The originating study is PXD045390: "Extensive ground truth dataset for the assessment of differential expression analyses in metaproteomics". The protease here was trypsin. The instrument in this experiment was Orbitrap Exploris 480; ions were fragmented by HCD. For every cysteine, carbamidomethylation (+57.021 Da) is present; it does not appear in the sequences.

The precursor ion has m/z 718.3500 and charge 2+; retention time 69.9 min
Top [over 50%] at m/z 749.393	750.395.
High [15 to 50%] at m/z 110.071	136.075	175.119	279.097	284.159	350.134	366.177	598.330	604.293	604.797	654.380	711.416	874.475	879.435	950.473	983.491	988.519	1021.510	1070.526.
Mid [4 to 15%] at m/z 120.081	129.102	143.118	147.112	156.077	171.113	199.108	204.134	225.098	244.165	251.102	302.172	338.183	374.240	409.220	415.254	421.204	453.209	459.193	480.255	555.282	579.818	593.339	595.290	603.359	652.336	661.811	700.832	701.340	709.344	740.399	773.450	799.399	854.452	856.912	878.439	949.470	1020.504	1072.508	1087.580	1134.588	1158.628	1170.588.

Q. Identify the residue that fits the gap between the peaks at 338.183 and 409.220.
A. That is a gap of 71.037, so it matches alanine (A) (residue mass 71.037).

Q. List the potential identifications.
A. LDHSENFLAAYR - confident, 99%

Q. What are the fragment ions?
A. 175.119 is y1, 338.183 is y2, 409.220 is y3, 480.255 is y4, 593.339 is y5, 854.452 is y7, 983.491 is y8, 1070.526 is y9, 604.293 is y10^2, 661.811 is y11^2, 366.177 is b3, 453.209 is b4, 595.290 is y10-H2O^2, 709.344 is p-H2O^2, 110.071 is Imm-H, 120.081 is Imm-F, 136.075 is Imm-Y, 604.797 is y10^2+i
Probable second peptide in the scan: YDAVNYISHGIGK/2 at m/z 718.86, with 147.112 is y1, 204.134 is y2, 279.097 is b2, 350.134 is b3, 374.240 is y4, 598.330 is y6, 711.416 is y7, 874.475 is y8, 988.519 is y9, 1158.628 is y11